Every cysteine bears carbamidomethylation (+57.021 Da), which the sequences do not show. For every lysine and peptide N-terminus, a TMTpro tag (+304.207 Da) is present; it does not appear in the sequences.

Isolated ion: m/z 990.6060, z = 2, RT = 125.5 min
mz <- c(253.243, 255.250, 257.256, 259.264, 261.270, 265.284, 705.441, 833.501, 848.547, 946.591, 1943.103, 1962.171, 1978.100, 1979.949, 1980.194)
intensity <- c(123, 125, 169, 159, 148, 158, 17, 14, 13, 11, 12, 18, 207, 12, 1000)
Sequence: STVIQLADGQVLK - 0.90
Formula: C76[13C]14H156N18[15N]4O26
Calculated mass: 1979.1912 Da
Mass error: +3.1 ppm
Matched intensity: 48%
Bond coverage: 4 of 12
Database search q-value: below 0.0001
Organism: Cricetulus griseus
Observed mass: 1979.197 Da
Residues the ladder does not order: S1-I4, A7-D8, G9-K13
Identified fragments: 1980.194 prec; 705.441 b4; 833.501 b5; 848.547 y5; 946.591 b6

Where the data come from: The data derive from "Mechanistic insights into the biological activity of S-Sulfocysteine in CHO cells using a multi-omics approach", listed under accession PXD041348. The biological source of the sample is Cricetulus griseus. Recorded for this sample: run type: fraction series; strain: CHO-K1 GS; material: cells; extract: tryptic peptides, high pH reversed-phase fraction; fraction: fraction 3. The protein sample was treated with trypsin for digestion. The instrument in this experiment was timsTOF Pro.